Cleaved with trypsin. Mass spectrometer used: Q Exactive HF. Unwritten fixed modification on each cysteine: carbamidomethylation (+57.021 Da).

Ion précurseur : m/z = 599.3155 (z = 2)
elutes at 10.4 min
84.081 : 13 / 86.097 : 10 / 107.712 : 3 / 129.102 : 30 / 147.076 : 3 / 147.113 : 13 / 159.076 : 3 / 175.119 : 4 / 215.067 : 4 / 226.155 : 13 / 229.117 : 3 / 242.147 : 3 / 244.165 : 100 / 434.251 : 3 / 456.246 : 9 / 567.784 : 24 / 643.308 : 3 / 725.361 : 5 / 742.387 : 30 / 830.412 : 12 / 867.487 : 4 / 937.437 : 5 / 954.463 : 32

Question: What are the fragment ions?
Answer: 147.113 y1; 244.165 y2; 456.246 y4; 159.076 b2; 742.387 b7; 954.463 b9; 129.102 y1-18; 226.155 y2-18; 725.361 b7-17; 937.437 b9-17; 84.081 immonium K-17

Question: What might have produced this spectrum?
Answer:
1) TGNQNKVPDPK | 0.99

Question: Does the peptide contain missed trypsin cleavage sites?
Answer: Yes; the enzyme missed 1, after K6.

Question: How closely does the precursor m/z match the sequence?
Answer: The calculated m/z comes out at 599.3148, for an error of +1.2 ppm.

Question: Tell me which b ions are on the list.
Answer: b2, b7 and b9.